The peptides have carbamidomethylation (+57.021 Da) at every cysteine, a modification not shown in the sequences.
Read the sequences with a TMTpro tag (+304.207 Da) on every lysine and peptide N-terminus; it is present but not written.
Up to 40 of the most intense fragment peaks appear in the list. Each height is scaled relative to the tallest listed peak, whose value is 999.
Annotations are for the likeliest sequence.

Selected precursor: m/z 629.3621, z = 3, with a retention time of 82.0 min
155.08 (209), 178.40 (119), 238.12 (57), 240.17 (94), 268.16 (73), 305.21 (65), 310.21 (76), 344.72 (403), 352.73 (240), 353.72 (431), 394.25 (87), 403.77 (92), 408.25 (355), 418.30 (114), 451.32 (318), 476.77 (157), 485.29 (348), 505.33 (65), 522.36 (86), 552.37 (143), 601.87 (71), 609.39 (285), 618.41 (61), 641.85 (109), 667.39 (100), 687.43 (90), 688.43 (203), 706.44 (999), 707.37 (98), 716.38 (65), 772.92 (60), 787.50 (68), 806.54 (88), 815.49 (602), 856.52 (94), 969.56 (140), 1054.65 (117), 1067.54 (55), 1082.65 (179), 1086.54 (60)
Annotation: y1+ +K 451.32 | y2+ +T 552.37 | y3+ +G 609.39 | y4+ +P 706.44 | y4++ 353.72 | b1+ +L 418.30 | b2+ +S 505.33 | b3+ +L 618.41 | b7+ 1067.54 | y4-H2O+ 688.43 | y4-H2O++ 344.72 | b4-H3PO4+ 687.43 | b5-H3PO4+ 815.49 | b7-H3PO4+ 969.56 | b8-H3PO4+ 1082.65 | internal PG 155.08 | internal PGL 268.16 | intact tag 305.21
Top hit: LSLS[Phospho]QPGLPGTK
Posterior probability: 0.99
Runners-up: none in contention
Formula: C69[13C]14H143N16[15N]4O26P; Mass error: +3.9 ppm; Share of listed intensity explained: 63%; Cleavages seen: 8 of 11; Protein: Interferon regulatory factor 8 (IRF8, Q02556); Species: Homo sapiens; Precursor neutral mass: 1885.064 Da; Stretches of unproven order: S4-G7

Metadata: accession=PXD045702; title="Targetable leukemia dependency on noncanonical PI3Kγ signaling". Source organism: Homo sapiens. Cleavage enzyme: trypsin. Fragmentation: HCD; instrument: Orbitrap Fusion Lumos.